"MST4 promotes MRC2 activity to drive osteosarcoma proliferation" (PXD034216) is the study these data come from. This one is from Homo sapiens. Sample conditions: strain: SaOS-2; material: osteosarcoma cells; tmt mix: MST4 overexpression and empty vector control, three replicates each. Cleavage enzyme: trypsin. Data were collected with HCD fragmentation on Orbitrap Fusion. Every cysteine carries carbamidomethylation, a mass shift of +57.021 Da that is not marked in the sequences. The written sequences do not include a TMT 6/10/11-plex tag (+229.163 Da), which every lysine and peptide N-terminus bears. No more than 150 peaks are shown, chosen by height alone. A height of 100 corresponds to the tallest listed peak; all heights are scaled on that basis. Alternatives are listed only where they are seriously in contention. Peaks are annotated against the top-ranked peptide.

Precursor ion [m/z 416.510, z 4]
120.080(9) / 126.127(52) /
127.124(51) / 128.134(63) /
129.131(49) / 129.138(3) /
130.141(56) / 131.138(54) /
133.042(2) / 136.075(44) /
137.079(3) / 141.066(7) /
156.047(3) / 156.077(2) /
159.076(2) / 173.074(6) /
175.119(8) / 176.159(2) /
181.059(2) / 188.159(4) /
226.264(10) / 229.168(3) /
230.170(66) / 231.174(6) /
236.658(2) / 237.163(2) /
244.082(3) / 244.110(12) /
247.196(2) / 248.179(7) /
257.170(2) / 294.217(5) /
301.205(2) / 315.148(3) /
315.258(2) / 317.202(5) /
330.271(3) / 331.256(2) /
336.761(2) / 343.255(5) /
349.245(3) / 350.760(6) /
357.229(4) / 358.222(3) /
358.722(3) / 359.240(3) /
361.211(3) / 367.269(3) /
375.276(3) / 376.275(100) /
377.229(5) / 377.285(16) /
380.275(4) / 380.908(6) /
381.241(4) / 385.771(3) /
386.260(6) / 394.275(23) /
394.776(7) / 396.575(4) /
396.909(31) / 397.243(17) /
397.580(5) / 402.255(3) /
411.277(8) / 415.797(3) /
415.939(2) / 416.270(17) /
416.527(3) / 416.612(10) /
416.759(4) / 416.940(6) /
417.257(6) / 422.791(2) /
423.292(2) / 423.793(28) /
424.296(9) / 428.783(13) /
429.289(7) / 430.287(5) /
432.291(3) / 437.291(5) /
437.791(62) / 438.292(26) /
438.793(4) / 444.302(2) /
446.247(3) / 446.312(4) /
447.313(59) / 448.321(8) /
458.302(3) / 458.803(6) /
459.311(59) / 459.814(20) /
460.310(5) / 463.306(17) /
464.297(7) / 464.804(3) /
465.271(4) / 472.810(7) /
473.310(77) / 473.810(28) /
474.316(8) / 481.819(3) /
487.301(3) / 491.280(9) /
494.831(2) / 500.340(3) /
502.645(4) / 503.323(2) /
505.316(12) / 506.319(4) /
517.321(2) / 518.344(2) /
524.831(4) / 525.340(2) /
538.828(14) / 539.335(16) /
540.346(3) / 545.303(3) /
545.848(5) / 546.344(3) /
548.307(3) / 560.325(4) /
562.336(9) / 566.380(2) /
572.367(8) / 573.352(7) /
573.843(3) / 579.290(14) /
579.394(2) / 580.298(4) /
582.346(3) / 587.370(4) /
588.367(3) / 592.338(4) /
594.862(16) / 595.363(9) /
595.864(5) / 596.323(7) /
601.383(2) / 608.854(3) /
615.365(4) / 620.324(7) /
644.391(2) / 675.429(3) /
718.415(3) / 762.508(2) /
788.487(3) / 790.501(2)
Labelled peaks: y1 at 376.275, y2 at 447.313, y3 at 518.344, y4 at 587.370, y5 at 718.415, b1²⁺ at 294.217, b2²⁺ at 350.760, b3²⁺ at 394.275, b4²⁺ at 437.791, b5²⁺ at 473.310, b6²⁺ at 538.828, b8²⁺ at 608.854, y3-H2O at 500.340, b4-H2O²⁺ at 428.783, intact tag at 230.170, reporter ion at 126.127, reporter ion at 127.124, reporter ion at 128.134, reporter ion at 129.131, reporter ion at 129.138, reporter ion at 130.141, reporter ion at 131.138, intact tag M+1 at 231.174, b3²⁺ M+1 at 394.776, b4-H2O²⁺ M+1 at 429.289, b4²⁺ M+1 at 438.292, b4²⁺ M+2 at 438.793, b5²⁺ M+1 at 473.810, b5²⁺ M+2 at 474.316, b6²⁺ M+1 at 539.335
Potential peptides: {"KLSSAMS[Dehydrated]AAK": "85%"}
Formula: C65[13C]12H134N15[15N]3O19S; Monoisotopic mass: 1662.0107 Da; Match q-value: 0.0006; Order not fixed by the main ion series: none